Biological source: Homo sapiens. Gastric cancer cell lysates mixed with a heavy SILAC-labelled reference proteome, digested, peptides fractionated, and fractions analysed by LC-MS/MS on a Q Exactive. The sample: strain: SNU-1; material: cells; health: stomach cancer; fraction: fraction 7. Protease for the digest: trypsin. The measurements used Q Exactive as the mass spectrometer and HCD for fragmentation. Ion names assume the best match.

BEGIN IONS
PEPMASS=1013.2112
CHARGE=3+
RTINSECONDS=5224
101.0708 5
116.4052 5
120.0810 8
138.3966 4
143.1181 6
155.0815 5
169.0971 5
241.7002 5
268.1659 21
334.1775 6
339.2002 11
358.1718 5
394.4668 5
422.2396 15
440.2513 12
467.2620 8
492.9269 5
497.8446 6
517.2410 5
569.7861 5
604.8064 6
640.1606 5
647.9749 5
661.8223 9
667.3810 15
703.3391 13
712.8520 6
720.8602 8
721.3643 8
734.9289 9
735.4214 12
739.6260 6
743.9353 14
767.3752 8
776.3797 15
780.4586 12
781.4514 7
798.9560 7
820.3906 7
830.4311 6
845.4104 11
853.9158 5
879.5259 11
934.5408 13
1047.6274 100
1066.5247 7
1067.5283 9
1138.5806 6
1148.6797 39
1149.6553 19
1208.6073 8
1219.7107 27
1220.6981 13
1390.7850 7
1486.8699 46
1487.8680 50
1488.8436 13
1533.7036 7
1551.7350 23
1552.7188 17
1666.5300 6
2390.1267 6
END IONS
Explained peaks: y10 = 1047.6274 | y15+i = 1487.8680 | y15 = 1486.8699 | y11 = 1148.6797 | y12 = 1219.7107 | b15 = 1551.7350 | internal PGL = 268.1659 | y6 = 667.3810 | b15(2+) = 776.3797 | y15(2+) = 743.9353 | b14-18(2+) = 703.3391 | y15-17(2+) = 735.4214 | y7 = 780.4586 | internal PGLAT = 440.2513 | y8 = 879.5259 | internal PGLA = 339.2002 | b10+i = 1067.5283 | y15-18(2+) = 734.9289 | b13(2+) = 661.8223 | immonium F = 120.0810 | b12 = 1208.6073 | b15-18(2+) = 767.3752 | y4 = 467.2620 | b10 = 1066.5247 | y16-18(2+) = 798.9560 | b12(2+) = 604.8064 | immonium Q = 101.0708 | internal PA = 169.0971 | internal PG = 155.0815 | internal AANT = 358.1718
Candidate sequences: {"FPSNSPVTHVAANTQPGLATPAVITVTANR(+6.02)": "90%"}
Mods: a heavy SILAC label on R30
Formula: C127[13C]6H215N39O42
Precursor mass error: +1.0 ppm
Cleavages seen: 11 of 29
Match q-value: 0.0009
Source protein: Lipopolysaccharide-responsive and beige-like anchor protein (LRBA, P50851)
Protein positions: 2514-2543
Order taken from the database: F1-V10, T14-Q15, P16-L18, P21-A22, T25-V26, T27-R30